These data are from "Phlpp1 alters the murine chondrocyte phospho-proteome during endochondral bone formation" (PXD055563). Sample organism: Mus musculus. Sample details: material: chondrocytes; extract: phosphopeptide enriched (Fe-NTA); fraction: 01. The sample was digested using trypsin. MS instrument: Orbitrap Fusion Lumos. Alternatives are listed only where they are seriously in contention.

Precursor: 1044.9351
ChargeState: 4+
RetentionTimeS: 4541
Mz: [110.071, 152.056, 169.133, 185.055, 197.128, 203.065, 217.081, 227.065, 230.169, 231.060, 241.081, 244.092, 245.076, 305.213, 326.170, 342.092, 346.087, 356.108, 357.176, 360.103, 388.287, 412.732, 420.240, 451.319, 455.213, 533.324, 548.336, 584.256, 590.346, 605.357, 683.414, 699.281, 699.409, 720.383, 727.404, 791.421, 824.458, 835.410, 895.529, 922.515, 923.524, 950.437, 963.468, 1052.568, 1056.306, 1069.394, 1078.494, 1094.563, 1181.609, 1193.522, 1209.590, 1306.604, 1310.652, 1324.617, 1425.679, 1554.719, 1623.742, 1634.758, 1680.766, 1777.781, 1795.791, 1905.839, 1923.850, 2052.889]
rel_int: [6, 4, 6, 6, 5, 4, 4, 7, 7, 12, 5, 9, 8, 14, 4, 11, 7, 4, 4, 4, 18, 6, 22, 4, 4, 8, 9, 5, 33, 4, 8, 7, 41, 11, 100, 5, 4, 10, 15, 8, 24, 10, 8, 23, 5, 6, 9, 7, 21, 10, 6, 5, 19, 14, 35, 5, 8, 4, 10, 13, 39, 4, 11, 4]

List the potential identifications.
  (tmtpro)-DLGHPVEEEDES(ph)GDQEDDDDEIDDGDK(tmtpro)DQDI, secure, 99%

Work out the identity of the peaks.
[(110.07, "imm H"), (169.13, "PV-CO internal"), (197.13, "PV internal"), (203.07, "DD-CO internal"), (217.08, "ED-CO internal"), (227.07, "ED-H2O internal"), (231.06, "DD internal"), (244.09, "DQ internal"), (245.08, "ED internal"), (305.21, "tag ion"), (326.17, "PVE internal"), (342.09, "EDD-H2O internal"), (346.09, "DDD internal"), (357.18, "y3-H2O"), (360.10, "EDD internal"), (412.73, "b5^2"), (420.24, "b1"), (455.21, "PVEE internal"), (533.32, "b2"), (548.34, "DK(tmtpro) internal"), (584.26, "PVEEE internal"), (590.35, "b3"), (605.36, "GDK(tmtpro) internal"), (699.28, "PVEEED internal"), (699.41, "a4"), (720.38, "DGDK(tmtpro) internal"), (727.40, "b4"), (791.42, "DK(tmtpro)DQ internal"), (824.46, "b5"), (895.53, "a6"), (922.52, "y5"), (923.52, "b6"), (1052.57, "b7"), (1094.56, "y7"), (1181.61, "b8"), (1209.59, "y8"), (1306.60, "y9-H2O"), (1310.65, "b9"), (1324.62, "y9"), (1425.68, "b10"), (1554.72, "b11"), (1623.74, "b12-H3PO4"), (1680.77, "b13-H3PO4"), (1795.79, "b14-H3PO4"), (1923.85, "b15-H3PO4"), (2052.89, "b16-H3PO4")]

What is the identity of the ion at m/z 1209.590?
m/z 1209.590 = y8; the last 8 residues (DGDKDQDI), charge 1+.

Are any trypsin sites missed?
Count: 1. Location: after K27.

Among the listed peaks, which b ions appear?
b1, b2, b3, b4, b5, b6, b7, b8, b9, b10 and b11.